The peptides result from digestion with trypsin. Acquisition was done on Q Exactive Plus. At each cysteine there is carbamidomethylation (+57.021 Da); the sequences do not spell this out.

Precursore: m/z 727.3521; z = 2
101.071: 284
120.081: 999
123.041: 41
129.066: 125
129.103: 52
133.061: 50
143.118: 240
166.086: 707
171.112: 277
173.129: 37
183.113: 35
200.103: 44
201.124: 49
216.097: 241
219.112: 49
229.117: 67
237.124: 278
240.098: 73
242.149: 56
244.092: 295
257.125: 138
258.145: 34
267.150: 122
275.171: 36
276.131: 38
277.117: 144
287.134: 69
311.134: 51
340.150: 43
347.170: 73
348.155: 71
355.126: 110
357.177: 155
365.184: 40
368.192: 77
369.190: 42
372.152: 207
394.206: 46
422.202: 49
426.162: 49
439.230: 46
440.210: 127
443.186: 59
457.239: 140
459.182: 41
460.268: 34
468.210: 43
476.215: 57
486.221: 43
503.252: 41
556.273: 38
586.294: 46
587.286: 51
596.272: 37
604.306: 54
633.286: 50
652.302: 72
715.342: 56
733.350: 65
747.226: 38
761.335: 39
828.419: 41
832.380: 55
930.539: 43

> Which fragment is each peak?
imm Q 101.07, imm F 120.08, a2+ 143.12, y1+ 166.09, b2+ 171.11, int(LS-CO) 173.13, int(LS-H2O) 183.11, int(QA) 200.10, int(LS) 201.12, int(SQ) 216.10, y2-H2O+ 219.11, int(LD) 229.12, y2+ 237.12, int(DQ) 244.09, int(QQ) 257.13, b3+ 258.15, int(FE) 277.12, int(SQA) 287.13, y3-H2O+ 347.17, y3-NH3+ 348.16, int(LDQ) 357.18, y3+ 365.18, b4-H2O+ 368.19, int(DQQ) 372.15, b5-H2O+ 439.23, b5-NH3+ 440.21, int(DQQA) 443.19, b5+ 457.24, y4-NH3+ 476.22, int(ELDQ) 486.22, b6-H2O+ 586.29, b6-NH3+ 587.29, b6+ 604.31, b7-H2O+ 715.34, b7+ 733.35, b8-H2O+ 828.42, y7-H2O+ 832.38

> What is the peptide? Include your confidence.
GLSQAFELDQQAF, firm

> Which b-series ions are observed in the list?
b2, b3, b5, b6 and b7.

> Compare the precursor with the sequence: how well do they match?
Calculation gives m/z 727.3515, hence an error of +0.8 ppm.